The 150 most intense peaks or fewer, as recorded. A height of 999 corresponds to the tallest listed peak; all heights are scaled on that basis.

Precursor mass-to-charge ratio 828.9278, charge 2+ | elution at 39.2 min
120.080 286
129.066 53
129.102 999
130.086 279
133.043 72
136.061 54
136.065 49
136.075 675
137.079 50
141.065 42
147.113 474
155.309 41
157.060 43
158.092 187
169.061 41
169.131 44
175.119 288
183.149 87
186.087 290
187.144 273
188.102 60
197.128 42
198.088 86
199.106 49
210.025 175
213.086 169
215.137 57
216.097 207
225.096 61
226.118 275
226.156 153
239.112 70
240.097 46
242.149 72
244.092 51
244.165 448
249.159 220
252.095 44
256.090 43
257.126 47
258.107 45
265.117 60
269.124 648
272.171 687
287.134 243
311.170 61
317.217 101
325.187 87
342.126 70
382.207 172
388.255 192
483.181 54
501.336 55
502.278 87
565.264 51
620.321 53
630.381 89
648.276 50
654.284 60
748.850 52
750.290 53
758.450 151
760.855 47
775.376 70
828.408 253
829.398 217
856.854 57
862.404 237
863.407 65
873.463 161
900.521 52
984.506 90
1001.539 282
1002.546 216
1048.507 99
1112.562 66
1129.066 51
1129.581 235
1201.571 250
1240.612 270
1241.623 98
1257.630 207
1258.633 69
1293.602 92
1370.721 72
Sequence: NATIQQQDQELAGLK
Chance of being right: 99%
Modifications: none
Theoretical neutral mass: 1655.8479 Da
Precursor error: -4.1 ppm
Backbone bonds with an ion: 10 of 14
Labelled peaks: y1 at 147.113 | y3 at 317.217 | y4 at 388.255 | y5 at 501.336 | y6 at 630.381 | y8 at 873.463 | y10 at 1129.581 | y11 at 1257.630 | y12 at 1370.721 | b2 at 186.087 | b3 at 287.134 | y1-H2O at 129.102 | y1-NH3 at 130.086 | y9-NH3 at 984.506 | y10-NH3 at 1112.562 | y11-NH3 at 1240.612 | y11-H2O(2+) at 620.321 | b2-NH3 at 169.061 | b3-H2O at 269.124 | b4-H2O at 382.207 | a2 at 158.092 | LAG internal at 242.149 | y11-NH3+i at 1241.623 | y11+i at 1258.633

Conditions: The sample is from Homo sapiens. Sample conditions: clinical group: rheumatoid arthritis; material: CD4+ T cells; method: LC-MS/MS Q Exactive. Fragmentation: HCD.